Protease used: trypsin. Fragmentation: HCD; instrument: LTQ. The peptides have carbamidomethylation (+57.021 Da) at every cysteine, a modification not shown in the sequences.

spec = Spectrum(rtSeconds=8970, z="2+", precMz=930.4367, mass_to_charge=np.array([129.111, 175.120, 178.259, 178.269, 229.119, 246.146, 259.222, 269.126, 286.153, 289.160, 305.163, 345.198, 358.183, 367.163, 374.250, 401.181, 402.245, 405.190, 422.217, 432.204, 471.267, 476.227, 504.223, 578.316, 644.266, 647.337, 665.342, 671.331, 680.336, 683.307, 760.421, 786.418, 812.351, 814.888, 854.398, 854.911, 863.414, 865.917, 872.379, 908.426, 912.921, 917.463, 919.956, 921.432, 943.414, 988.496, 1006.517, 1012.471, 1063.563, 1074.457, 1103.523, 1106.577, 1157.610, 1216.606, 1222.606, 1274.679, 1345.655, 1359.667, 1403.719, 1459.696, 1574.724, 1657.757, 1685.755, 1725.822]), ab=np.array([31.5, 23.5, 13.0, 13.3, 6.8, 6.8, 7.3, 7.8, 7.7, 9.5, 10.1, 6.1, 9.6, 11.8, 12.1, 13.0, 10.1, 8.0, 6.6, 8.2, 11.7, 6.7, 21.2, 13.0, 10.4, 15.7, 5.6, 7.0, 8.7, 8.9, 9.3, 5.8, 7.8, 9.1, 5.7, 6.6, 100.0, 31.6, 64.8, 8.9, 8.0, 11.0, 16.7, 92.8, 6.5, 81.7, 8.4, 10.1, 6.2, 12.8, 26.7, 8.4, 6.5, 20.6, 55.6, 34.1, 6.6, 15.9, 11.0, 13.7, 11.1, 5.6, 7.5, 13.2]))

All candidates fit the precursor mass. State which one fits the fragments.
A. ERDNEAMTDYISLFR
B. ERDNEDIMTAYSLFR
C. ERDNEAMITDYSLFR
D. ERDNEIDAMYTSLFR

It's D: ERDNEIDAMYTSLFR. For the b and y ions, the match counts are 10 for A, 12 for B, 10 for C and 17 for D.

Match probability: 99%
Assigned peaks:
175.12 y(1)
786.42 y(6)
917.46 y(7)
988.50 y(8)
1103.52 y(9)
1216.61 y(10)
1345.66 y(11)
1459.70 y(12)
1574.72 y(13)
865.92 y(14)(2+)
286.15 b(2)
401.18 b(3)
644.27 b(5)
872.38 b(7)
943.41 b(8)
1074.46 b(9)
1685.76 b(14)
305.16 y(2)-NH3
269.13 b(2)-NH3
1657.76 a(14)
921.43 prec-H2O(2+)
229.12 internal ID